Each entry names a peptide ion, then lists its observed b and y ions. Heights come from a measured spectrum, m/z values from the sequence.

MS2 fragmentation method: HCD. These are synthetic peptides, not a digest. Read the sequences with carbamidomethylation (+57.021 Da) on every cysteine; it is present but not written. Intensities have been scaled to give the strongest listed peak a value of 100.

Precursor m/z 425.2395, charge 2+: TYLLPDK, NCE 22
	585.361 (100) "y5"
	359.193 (40) "y3"
	265.118 (39) "b2"
	472.277 (23) "y4"
	748.424 (10) "y6"
	378.202 (9) "b3"
	374.716 (4) "y6^2"
	147.113 (2) "y1"
	262.140 (1) "y2"
	491.286 (1) "b4"

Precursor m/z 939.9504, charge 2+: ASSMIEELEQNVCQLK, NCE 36
	548.286 (100) "y4"
	1018.499 (38) "y8"
	761.397 (36) "y6"
	246.108 (35) "b3"
	647.354 (33) "y5"
	1131.583 (31) "y9"
	377.149 (27) "b4"
	889.456 (25) "y7"
	1389.668 (25) "y11"
	1260.625 (22) "y10"
	147.113 (21) "y1"
	260.197 (21) "y2"
	388.255 (19) "y3"
	490.233 (10) "b5"
	748.318 (7) "b7"
	1502.752 (7) "y12"
	159.076 (4) "b2"
	695.338 (3) "y11^2"
	619.276 (2) "b6"

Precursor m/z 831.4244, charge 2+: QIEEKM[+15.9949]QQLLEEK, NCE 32
	276.155 (100) "y2"
	518.282 (84) "y4"
	405.198 (81) "y3"
	147.113 (58) "y1"
	1034.519 (52) "y8"
	242.150 (45) "b2"
	887.483 (45) "y7"
	631.366 (42) "y5"
	1420.699 (42) "y11"
	371.193 (32) "b3"
	710.853 (32) "y11^2"
	759.425 (26) "y6"
	1162.614 (26) "y9"
	1291.656 (26) "y10"
	581.810 (23) "y9^2"
	646.332 (23) "y10^2"
	767.395 (19) "y12^2"
	500.235 (16) "b4"
	628.330 (16) "b5"
	388.186 (13) "b6^2"
	903.424 (13) "b7"
	452.216 (10) "b7^2"
	572.787 (10) "b9^2"
	1144.567 (10) "b9"
	516.245 (3) "b8^2"
	693.850 (3) "b11^2"

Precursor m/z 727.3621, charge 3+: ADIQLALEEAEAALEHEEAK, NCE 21
	820.394 (100) "y15^2"
	876.936 (84) "y16^2"
	940.965 (55) "y17^2"
	784.876 (40) "y14^2"
	728.334 (31) "y13^2"
	541.298 (22) "b5"
	428.214 (18) "b4"
	300.155 (15) "b3"
	997.495 (11) "y9"
	612.335 (10) "b6"
	663.812 (6) "y12^2"
	187.071 (5) "b2"
	725.419 (4) "b7"
	218.150 (3) "y2"
	599.291 (2) "y11^2"
	742.337 (2) "y6"
	855.421 (2) "y7"
	926.458 (2) "y8"
	1055.021 (2) "y19^2"
	499.251 (1) "y9^2"
	854.462 (1) "b8"

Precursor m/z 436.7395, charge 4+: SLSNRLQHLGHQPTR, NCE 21
	515.278 (100) "y13^3"
	373.219 (9) "y3"
	201.123 (7) "b2"
	622.336 (6) "b11^2"
	457.913 (5) "b12^3"
	552.973 (5) "y14^3"
	415.227 (4) "b11^3"
	486.268 (4) "y12^3"
	473.254 (3) "y8^2"
	404.725 (2) "y7^2"
	695.358 (2) "y6"
	175.119 (1) "y1"
	501.278 (1) "y4"

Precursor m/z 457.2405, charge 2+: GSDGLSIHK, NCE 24
	769.420 (100) "y7"
	484.288 (99) "y4"
	385.214 (91) "y7^2"
	654.393 (89) "y6"
	428.730 (64) "y8^2"
	145.061 (58) "b2"
	147.113 (43) "y1"
	284.172 (43) "y2"
	327.700 (33) "y6^2"
	767.368 (28) "b8"
	597.372 (27) "y5"
	317.109 (19) "b4"
	260.088 (18) "b3"
	397.256 (14) "y3"
	430.193 (14) "b5"
	384.188 (10) "b8^2"
	517.225 (4) "b6"
	630.309 (2) "b7"
	299.190 (1) "y5^2"

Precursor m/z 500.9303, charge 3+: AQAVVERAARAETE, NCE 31
	651.344 (100) "y12^2"
	615.826 (28) "y11^2"
	566.291 (26) "y10^2"
	200.103 (17) "b2"
	516.757 (9) "y9^2"
	271.140 (7) "b3"
	452.236 (5) "y8^2"
	715.373 (2) "y13^2"

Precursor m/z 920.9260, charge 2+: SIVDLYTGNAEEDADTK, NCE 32
	201.123 (100) "b2"
	1150.486 (98) "y11"
	1313.549 (71) "y12"
	1049.438 (69) "y10"
	415.219 (53) "b4"
	248.160 (26) "y2"
	549.251 (25) "y5"
	678.294 (23) "y6"
	878.374 (22) "y8"
	434.225 (21) "y4"
	807.337 (21) "y7"
	1541.660 (19) "y14"
	300.192 (17) "b3"
	992.417 (16) "y9"
	528.303 (15) "b5"
	1426.633 (12) "y13"
	363.187 (10) "y3"
	147.113 (8) "y1"
	1640.729 (7) "y15"
	691.366 (3) "b6"
	792.414 (3) "b7"
	1034.515 (2) "b10"

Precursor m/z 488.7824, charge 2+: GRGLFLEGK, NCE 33
	204.134 (100) "y2"
	773.430 (92) "b7"
	644.388 (63) "b6"
	531.304 (61) "b5"
	147.113 (37) "y1"
	830.452 (36) "b8"
	333.177 (14) "y3"
	384.235 (10) "b4"
	214.130 (8) "b2"
	446.261 (8) "y4"
	763.435 (8) "y7"
	593.329 (7) "y5"
	271.151 (4) "b3"
	266.156 (2) "b5^2"

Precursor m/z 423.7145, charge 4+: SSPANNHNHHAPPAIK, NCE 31
	525.340 (100) "y5"
	506.596 (91) "y14^3"
	175.071 (64) "b2"
	147.113 (56) "y1"
	596.377 (35) "y6"
	710.863 (35) "y13^2"
	675.345 (31) "y12^2"
	367.221 (30) "y7^2"
	428.287 (30) "y4"
	263.173 (27) "y5^2"
	474.245 (25) "y13^3"
	260.197 (17) "y2"
	733.436 (12) "y7"
	492.772 (9) "y9^2"
	561.302 (8) "y10^2"
	435.751 (7) "y8^2"
	618.323 (7) "y11^2"
	535.606 (6) "y15^3"
	716.827 (6) "b14^2"
	331.234 (3) "y3"
	450.566 (3) "y12^3"
	480.208 (2) "b9^2"

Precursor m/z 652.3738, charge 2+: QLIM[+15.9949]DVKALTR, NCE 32
	531.802 (100) "y9^2"
	802.478 (100) "y7"
	242.150 (93) "b2"
	588.383 (93) "y5"
	687.451 (92) "y6"
	949.514 (83) "y8"
	460.288 (76) "y4"
	1062.598 (68) "y9"
	475.260 (56) "y8^2"
	175.119 (41) "y1"
	355.234 (41) "b3"
	389.251 (29) "y3"
	276.167 (24) "y2"
	344.229 (14) "y6^2"
	401.743 (7) "y7^2"
	502.269 (5) "b4"
	617.296 (5) "b5"

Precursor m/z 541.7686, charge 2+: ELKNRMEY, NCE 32
	712.308 (100) "y5"
	840.403 (82) "y6"
	420.705 (57) "y6^2"
	451.232 (42) "b7^2"
	477.247 (35) "y7^2"
	182.081 (32) "y1"
	598.265 (19) "y4"
	901.456 (15) "b7"
	386.710 (9) "b6^2"
	772.413 (8) "b6"
	243.134 (5) "b2"
	953.487 (4) "y7"
	311.124 (3) "y2"
	641.373 (3) "b5"
	321.190 (2) "b5^2"
	442.164 (2) "y3"
	485.272 (1) "b4"

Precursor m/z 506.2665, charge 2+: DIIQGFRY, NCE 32
	670.331 (100) "y5"
	783.415 (72) "y6"
	542.272 (71) "y4"
	229.118 (39) "b2"
	182.081 (10) "y1"
	342.202 (6) "b3"
	392.211 (6) "y6^2"
	485.251 (5) "y3"
	338.182 (4) "y2"